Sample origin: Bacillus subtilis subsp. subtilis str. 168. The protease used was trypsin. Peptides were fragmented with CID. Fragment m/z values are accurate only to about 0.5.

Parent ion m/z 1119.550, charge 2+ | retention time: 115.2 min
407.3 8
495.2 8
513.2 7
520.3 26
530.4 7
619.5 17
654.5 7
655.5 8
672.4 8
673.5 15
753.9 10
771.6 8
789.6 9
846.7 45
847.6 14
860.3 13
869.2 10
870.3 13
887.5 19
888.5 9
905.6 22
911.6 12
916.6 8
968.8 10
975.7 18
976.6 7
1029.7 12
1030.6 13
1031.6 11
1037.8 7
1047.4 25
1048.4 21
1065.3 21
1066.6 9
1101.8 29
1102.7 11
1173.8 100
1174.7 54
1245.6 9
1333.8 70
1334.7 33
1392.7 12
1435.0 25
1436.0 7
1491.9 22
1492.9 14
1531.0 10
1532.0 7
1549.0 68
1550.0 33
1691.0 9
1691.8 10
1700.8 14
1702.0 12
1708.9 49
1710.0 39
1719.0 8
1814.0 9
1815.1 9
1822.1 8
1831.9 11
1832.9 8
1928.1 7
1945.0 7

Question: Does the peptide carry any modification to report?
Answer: Yes, record carbamidomethylation on C7 and carbamidomethylation on C11.

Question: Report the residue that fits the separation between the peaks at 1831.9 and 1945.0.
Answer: That is a gap of 113.1, so it matches leucine or isoleucine (L/I) (residue mass 113.1).

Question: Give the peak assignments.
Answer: 407.3 = y3, 513.2 = b6-NH3, 520.3 = y4, 530.4 = b6, 619.5 = y5, 672.4 = b7-H2O, 673.5 = b7-NH3, 771.6 = y7-H2O, 789.6 = y7, 846.7 = y8, 847.6 = y8 13C, 887.5 = b10-H2O, 905.6 = b10, 911.6 = y17++, 968.8 = y18++, 975.7 = y9, 976.6 = y9 13C, 1047.4 = b11-H2O or y20++, 1173.8 = y11, 1174.7 = y11 13C, 1245.6 = b13-H2O, 1333.8 = y12, 1334.7 = y12 13C, 1392.7 = b14, 1435.0 = y13, 1436.0 = y13 13C, 1491.9 = y14, 1492.9 = y14 13C, 1531.0 = y15-H2O, 1532.0 = y15-H2O 13C, 1549.0 = y15, 1550.0 = y15 13C, 1700.8 = b18-H2O, 1702.0 = b18-H2O 13C, 1708.9 = y16, 1710.0 = y16 13C, 1814.0 = b19-H2O, 1815.1 = b19-H2O 13C, 1822.1 = y17, 1831.9 = b19, 1832.9 = b19 13C, 1928.1 = b20-NH3, 1945.0 = b20

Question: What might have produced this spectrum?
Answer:
1. GSGTNLC[Carbamidomethyl]GGTC[Carbamidomethyl]PTEGGLVLLFK (confidence 0.99)

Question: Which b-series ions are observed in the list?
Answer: b6, b10, b14, b19 and b20.

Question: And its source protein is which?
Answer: Glycolate oxidase subunit GlcD (glcD, P94535), residues 71 to 92.

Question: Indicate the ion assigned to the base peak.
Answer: Identity of m/z 1173.8: y11 - the last 11 residues (PTEGGLVLLFK), charge 1+.